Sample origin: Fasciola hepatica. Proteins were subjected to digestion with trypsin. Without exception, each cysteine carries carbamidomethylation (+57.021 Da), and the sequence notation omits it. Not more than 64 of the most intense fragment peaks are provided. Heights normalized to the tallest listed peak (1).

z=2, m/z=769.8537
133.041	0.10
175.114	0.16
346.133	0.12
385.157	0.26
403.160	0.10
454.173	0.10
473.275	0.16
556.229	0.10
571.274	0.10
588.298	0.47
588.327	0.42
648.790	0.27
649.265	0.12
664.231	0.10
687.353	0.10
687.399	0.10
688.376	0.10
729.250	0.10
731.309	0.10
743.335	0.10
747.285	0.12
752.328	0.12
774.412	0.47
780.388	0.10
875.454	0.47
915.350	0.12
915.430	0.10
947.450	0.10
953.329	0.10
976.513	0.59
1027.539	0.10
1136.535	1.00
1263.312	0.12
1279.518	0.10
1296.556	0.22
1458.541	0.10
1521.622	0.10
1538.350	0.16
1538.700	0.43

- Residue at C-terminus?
  Arginine (R).

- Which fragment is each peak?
  473.275 = y4, 774.412 = y7, 875.454 = y8, 976.513 = y9, 1136.535 = y10, 1296.556 = y11, 648.790 = y11^2, 403.160 = b3, 664.231 = b5, 571.274 = y5-17, 1279.518 = y11-17, 385.157 = b3-18, 747.285 = b6-18, 133.041 = Imm-C(cam)

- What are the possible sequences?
  ELCCTTSVDQAVR, probability 0.99